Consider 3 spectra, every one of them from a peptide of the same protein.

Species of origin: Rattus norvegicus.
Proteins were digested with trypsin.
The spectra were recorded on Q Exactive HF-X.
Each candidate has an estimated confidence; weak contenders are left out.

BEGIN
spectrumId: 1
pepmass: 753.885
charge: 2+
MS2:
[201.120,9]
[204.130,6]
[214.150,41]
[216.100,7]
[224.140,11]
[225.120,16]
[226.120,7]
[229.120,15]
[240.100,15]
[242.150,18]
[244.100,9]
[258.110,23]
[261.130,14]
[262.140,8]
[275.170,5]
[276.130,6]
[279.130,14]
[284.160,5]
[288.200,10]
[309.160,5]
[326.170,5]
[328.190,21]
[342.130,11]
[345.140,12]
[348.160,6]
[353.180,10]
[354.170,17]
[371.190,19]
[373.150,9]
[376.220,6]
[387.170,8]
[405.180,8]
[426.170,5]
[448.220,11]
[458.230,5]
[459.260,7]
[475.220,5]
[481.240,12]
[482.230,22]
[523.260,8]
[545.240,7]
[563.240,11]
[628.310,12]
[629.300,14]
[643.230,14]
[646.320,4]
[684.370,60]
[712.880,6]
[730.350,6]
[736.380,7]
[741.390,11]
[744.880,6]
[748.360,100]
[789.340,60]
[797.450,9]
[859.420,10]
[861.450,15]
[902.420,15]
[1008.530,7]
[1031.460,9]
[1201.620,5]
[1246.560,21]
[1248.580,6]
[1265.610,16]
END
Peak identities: 275.170 -> y3 +AGK; 376.220 -> y4 +T; 523.260 -> y5 +M(ox); 748.360 -> y7 +PQ; 861.450 -> y8 +I; 1008.530 -> y9 +F; 1265.610 -> y11 +EQ; 242.150 -> b2 +QI; 371.190 -> b3 +E; 646.320 -> b5 +QF; 459.260 -> y5-CH4SO; 684.370 -> y7-CH4SO; 730.350 -> y7-H2O; 797.450 -> y8-CH4SO; 1201.620 -> y11-CH4SO; 1248.580 -> y11-NH3; 224.140 -> b2-H2O; 225.120 -> b2-NH3; 353.180 -> b3-H2O; 354.170 -> b3-NH3; 481.240 -> b4-H2O; 482.230 -> b4-NH3; 628.310 -> b5-H2O; 629.300 -> b5-NH3; 741.390 -> b6-H2O; 744.880 -> precursor-H2O^2; 405.180 -> int. EQF; 545.240 -> int. PQM(ox)TA
Peptide: QIEQFIPQM(ox)TAGK
Confidence: 98%
Lower-ranked matches: none in contention

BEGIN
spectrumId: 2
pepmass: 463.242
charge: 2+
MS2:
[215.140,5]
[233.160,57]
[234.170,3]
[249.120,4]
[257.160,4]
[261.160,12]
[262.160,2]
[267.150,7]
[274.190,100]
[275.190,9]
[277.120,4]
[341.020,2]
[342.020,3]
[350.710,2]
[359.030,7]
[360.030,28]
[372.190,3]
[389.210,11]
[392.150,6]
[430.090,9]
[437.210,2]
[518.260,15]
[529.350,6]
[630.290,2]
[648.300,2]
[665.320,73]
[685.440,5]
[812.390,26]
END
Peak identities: 274.190 -> y2 +VR; 389.210 -> y3 +D; 518.260 -> y4 +E; 665.320 -> y5 +F; 812.390 -> y6 +F; 261.160 -> b2 +LF; 257.160 -> y2-NH3; 372.190 -> y3-NH3; 648.300 -> y5-NH3; 277.120 -> int. FE
Peptide: LFFEDVR
Confidence: 99%
Lower-ranked matches: none in contention

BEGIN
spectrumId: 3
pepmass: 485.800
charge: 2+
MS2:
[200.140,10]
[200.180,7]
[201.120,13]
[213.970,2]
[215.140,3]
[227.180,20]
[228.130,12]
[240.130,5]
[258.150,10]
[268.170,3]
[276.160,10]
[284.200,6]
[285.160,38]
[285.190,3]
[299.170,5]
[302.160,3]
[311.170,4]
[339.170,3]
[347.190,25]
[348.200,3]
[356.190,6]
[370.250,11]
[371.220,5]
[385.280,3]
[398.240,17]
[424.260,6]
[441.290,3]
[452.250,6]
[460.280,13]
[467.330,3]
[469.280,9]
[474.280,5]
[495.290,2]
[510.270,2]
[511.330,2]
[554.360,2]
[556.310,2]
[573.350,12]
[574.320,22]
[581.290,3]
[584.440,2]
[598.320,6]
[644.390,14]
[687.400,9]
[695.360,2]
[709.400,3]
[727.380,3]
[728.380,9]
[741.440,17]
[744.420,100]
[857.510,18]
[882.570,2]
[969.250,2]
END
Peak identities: 276.160 -> y2 +EK; 347.190 -> y3 +A; 460.280 -> y4 +I; 574.320 -> y5 +N; 687.400 -> y6 +I; 744.420 -> y7 +G; 857.510 -> y8 +L; 284.200 -> b3 +LLG; 511.330 -> b5 +IN; 258.150 -> y2-H2O; 556.310 -> y5-H2O; 299.170 -> int. NIA; 398.240 -> int. LGIN
Peptide: LLGINIAEK
Confidence: 99%
Lower-ranked matches: none in contention

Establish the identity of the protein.
Long-chain specific acyl-CoA dehydrogenase, mitochondrial (Acadl, P15650).

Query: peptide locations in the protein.
LLGINIAEK (98-106), QIEQFIPQMTAGK (153-165), LFFEDVR (261-267).

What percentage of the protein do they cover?
Covered: 29 of 430 residues = 7%.